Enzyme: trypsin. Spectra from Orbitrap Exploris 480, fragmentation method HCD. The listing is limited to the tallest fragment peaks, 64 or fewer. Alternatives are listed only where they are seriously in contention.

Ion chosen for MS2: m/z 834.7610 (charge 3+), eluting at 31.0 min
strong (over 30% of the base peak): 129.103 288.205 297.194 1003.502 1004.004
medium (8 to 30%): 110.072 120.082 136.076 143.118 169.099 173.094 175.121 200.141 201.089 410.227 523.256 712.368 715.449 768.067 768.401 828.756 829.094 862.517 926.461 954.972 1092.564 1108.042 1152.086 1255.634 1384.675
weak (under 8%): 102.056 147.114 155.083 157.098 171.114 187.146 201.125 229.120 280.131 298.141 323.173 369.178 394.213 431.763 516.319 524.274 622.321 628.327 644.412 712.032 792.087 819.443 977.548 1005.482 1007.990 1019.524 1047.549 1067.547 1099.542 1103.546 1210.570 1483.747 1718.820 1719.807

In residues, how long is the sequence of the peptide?
A total of 23 residues.

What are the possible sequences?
{"EAPAKPGPAAEVEYDDFAKLDLR": "secure, 99%"}

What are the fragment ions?
1004.00,y18(2+) 13C
1003.50,y18(2+)
288.21,y2
297.19,internal PAK
768.40,y21(3+) 13C
829.09,precursor-NH3(3+)
768.07,y21(3+)
136.08,immonium Y
1092.56,y9
169.10,internal AP
120.08,immonium F
1255.63,y10
1384.68,y11
828.76,precursor-H2O(3+)
715.45,y6
523.26,internal PGPAAE
173.09,a2
926.46,y16(2+)
1108.04,b21(2+)
862.52,y7
201.09,b2
410.23,b9(2+)
200.14,internal AK
175.12,y1
954.97,y17(2+)
977.55,y8
644.41,y5
628.33,y10(2+)
1067.55,y19(2+)
280.13,b3-H2O
229.12,internal EV
155.08,internal PG
298.14,b3
102.06,a1
323.17,internal PGPA
1483.75,y12
394.21,internal PGPAA
516.32,y4
201.13,internal EV-CO
819.44,b9
431.76,y7(2+)
1019.52,b11
369.18,b4